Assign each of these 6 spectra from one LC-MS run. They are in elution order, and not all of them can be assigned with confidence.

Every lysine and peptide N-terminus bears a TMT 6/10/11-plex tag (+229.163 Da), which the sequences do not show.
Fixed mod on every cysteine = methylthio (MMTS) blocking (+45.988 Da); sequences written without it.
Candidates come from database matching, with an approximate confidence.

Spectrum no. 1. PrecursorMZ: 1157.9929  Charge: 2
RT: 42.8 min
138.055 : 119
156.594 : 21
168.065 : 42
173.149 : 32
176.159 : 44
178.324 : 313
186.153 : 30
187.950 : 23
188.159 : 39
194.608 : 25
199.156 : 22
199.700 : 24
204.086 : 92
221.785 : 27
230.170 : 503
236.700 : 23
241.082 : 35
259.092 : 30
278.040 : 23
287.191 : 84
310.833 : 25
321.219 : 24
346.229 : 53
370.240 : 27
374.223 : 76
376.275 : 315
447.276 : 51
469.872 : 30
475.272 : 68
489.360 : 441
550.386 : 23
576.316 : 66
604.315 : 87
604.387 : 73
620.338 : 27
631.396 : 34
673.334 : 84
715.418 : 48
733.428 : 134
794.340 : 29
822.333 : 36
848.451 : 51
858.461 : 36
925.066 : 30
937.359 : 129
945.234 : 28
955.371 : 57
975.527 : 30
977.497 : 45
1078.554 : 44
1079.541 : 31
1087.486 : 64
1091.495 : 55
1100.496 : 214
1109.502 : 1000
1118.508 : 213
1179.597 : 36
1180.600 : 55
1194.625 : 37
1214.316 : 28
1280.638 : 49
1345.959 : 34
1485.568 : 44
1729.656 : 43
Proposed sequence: GSTES(+79.97)CN(+0.98)TTTEDEDLK - 85%; alternatively another sequence or form - 15%
Calculated mass: 2313.9635 Da
Peak annotations: 376.275 y1; 489.360 y2; 604.387 y3; 733.428 y4; 848.451 y5; 977.497 y6; 1078.554 y7; 1179.597 y8; 1280.638 y9; 287.191 b1; 374.223 b2; 475.272 b3; 604.315 b4; 715.418 y4-H2O; 673.334 b5-H3PO4; 822.333 b6-H3PO4; 937.359 b7-H3PO4; 346.229 a2; 447.276 a3; 576.316 a4; 230.170 whole tag

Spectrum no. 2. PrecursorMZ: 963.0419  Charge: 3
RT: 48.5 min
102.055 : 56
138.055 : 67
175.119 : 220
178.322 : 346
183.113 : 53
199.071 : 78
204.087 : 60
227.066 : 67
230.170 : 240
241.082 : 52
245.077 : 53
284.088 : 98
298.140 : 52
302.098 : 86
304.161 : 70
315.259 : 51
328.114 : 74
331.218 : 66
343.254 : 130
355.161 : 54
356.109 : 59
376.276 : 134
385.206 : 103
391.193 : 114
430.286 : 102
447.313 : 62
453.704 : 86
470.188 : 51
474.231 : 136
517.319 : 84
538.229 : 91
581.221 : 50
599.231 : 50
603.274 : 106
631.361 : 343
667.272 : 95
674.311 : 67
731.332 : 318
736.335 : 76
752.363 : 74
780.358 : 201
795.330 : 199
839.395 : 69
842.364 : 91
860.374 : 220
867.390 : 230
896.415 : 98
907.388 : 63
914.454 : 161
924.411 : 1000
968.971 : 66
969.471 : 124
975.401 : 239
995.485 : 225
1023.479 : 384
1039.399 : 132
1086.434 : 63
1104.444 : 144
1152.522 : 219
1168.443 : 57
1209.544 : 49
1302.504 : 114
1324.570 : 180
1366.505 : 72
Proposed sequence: LSSNCSGVEGDVT(+79.97)DEDEGAEM(+15.99)SQ(+0.98)R - 90%
Calculated mass: 2886.1082 Da
Peak annotations: 175.119 y1; 304.161 y2; 391.193 y3; 538.229 y4; 667.272 y5; 795.330 y7; 1039.399 y9; 1168.443 y10; 343.254 b1; 430.286 b2; 517.319 b3; 631.361 b4; 780.358 b5; 867.390 b6; 924.411 b7; 1023.479 b8; 1152.522 b9; 1209.544 b10; 1324.570 b11; 474.231 y4-CH4SO; 603.274 y5-CH4SO; 674.311 y6-CH4SO; 731.332 y7-CH4SO; 860.374 y8-CH4SO; 975.401 y9-CH4SO; 1104.444 y10-CH4SO; 1366.505 y12-H3PO4; 907.388 b7-NH3; 315.259 a1; 752.363 a5; 839.395 a6; 896.415 a7; 995.485 a8; 227.066 internal-DE-H2O; 245.077 internal-DE; 284.088 internal-EGD-H2O; 302.098 internal-EGD; 102.055 imm E; 230.170 whole tag

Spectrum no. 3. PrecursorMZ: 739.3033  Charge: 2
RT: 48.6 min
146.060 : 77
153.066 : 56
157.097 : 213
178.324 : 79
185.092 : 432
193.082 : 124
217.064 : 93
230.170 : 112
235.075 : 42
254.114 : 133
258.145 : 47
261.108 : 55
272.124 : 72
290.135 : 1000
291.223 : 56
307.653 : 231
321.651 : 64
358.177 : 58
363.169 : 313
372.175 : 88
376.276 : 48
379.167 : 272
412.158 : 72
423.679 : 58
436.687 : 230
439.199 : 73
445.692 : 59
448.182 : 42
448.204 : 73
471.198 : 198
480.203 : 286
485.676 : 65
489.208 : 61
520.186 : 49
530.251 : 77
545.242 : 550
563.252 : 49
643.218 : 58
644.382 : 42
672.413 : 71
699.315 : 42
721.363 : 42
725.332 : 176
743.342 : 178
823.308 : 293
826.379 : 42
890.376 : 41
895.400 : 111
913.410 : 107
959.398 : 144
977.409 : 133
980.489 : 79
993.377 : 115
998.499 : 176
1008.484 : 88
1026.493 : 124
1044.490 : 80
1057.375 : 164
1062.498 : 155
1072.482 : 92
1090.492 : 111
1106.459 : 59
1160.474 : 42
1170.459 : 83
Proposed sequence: CPS(+79.97)PTM(+15.99)SLPSS - 99%
Calculated mass: 1476.5903 Da
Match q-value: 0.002
Peak annotations: 193.082 y2; 290.135 y3; 379.167 b1; 643.218 b3; 272.124 y3-H2O; 545.242 b3-H3PO4; 743.342 b5-H3PO4; 823.308 b5-H2O; 890.376 b6-H3PO4; 977.409 b7-H3PO4; 1057.375 b7-H2O; 1090.492 b8-H3PO4; 1170.459 b8-H2O; 230.170 whole tag

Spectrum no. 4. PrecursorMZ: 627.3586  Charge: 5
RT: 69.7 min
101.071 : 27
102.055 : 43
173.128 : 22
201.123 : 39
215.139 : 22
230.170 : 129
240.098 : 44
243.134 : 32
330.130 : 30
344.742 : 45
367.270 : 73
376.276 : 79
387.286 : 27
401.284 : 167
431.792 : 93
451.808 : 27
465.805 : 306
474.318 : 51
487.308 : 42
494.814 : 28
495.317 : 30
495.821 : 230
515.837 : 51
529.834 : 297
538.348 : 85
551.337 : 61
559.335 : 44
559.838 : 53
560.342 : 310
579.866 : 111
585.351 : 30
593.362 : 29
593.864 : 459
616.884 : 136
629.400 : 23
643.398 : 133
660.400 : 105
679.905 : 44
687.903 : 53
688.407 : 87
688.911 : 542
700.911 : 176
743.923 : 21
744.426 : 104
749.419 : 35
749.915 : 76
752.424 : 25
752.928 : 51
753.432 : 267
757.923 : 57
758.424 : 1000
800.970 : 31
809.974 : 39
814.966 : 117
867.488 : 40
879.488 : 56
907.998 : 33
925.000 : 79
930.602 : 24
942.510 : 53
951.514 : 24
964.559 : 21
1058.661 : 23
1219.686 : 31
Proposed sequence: VKLEQQ(+0.98)VDDLEGSLEQEKK - 50%; alternatively VKLEQ(+0.98)QVDDLEGSLEQEKK - 45%
The fragments leave the site open.
Peak annotations for the first candidate: 376.276 y1; 367.270 y2 2+; 431.792 y3 2+; 495.821 y4 2+; 560.342 y5 2+; 616.884 y6 2+; 660.400 y7 2+; 688.911 y8 2+; 753.432 y9 2+; 809.974 y10 2+; 867.488 y11 2+; 925.000 y12 2+; 593.362 b6 2+; 757.923 b9 2+; 487.308 y4-NH3 2+; 551.337 y5-H2O 2+; 679.905 y8-H2O 2+; 744.426 y9-H2O 2+; 800.970 y10-H2O 2+; 749.419 b9-NH3 2+; 942.510 b13-NH3 2+; 330.130 internal-VDD; 101.071 imm Q; 102.055 imm E; 230.170 whole tag

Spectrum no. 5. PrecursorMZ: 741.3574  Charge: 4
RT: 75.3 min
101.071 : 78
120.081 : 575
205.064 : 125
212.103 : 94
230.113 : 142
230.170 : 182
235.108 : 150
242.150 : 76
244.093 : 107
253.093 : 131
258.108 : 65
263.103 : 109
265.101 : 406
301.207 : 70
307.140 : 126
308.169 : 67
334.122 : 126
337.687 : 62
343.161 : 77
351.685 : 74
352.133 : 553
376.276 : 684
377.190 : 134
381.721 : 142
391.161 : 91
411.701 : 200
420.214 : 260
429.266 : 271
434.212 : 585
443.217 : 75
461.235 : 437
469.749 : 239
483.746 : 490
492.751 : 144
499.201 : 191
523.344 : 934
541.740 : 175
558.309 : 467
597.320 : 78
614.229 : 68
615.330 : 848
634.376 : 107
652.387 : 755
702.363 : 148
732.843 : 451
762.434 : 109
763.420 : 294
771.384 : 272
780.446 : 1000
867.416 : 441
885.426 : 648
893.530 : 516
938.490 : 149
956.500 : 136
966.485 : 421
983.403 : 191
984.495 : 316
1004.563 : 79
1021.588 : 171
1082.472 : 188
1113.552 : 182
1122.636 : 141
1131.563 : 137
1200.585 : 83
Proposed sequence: IEGGS(+79.97)SN(+0.98)VFSM(+15.99)FEQTQIQEFK via the M+1 peak - 65%; alternatively IEGGS(+79.97)SNVFSM(+15.99)FEQTQIQEFK via the M+2 peak - 10%; alternatively IEGGSS(+79.97)NVFSM(+15.99)FEQTQIQEFK via the M+2 peak - 10%; alternatively another sequence or form - 15%
Peak annotations for the first candidate: 376.276 y1; 523.344 y2; 652.387 y3; 780.446 y4; 893.530 y5; 1021.588 y6; 1122.636 y7; 634.376 y3-H2O; 762.434 y4-H2O; 763.420 y4-NH3; 381.721 y4-H2O 2+; 1004.563 y6-NH3; 244.093 internal-EGG; 101.071 imm Q; 120.081 imm F; 230.170 whole tag

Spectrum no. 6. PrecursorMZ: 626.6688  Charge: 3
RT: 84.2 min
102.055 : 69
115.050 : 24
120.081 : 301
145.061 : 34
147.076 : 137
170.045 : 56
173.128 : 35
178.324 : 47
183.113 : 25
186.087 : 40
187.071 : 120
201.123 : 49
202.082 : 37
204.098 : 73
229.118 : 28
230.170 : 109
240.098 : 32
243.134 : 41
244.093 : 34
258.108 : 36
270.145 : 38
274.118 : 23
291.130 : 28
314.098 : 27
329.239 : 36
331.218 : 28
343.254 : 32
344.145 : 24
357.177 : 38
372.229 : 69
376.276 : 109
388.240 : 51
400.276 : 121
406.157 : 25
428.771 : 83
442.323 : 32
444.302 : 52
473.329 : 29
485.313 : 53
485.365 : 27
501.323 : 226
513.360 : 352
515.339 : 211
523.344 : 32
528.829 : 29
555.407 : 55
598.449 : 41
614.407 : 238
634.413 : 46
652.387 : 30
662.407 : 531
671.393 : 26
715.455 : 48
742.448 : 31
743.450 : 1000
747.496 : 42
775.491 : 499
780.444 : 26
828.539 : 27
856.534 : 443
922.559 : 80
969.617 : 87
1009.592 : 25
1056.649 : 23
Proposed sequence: SAILEILSSTVEDSGQ - 99%
Calculated mass: 1876.9832 Da
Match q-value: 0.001
Peak annotations: 147.076 y1; 204.098 y2; 291.130 y3; 406.157 y4; 388.240 b2; 501.323 b3; 614.407 b4; 743.450 b5; 856.534 b6; 969.617 b7; 1056.649 b8; 186.087 y2-H2O; 187.071 y2-NH3; 473.329 a3; 715.455 a5; 828.539 a6; 344.145 internal-VED; 102.055 imm E; 230.170 whole tag

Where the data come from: The sample was prepared from Mus musculus. Recorded for this sample: strain: C57BL/6J; material: quadriceps muscle; extract: TiO2 phosphopeptide enrichment (acetyl-lysine flow-through); sex: male; mixed groups: young, aged, aged + Corylin, pooled reference. Digestion of the proteins employed trypsin. The experiment used Orbitrap Fusion Lumos as its mass spectrometer.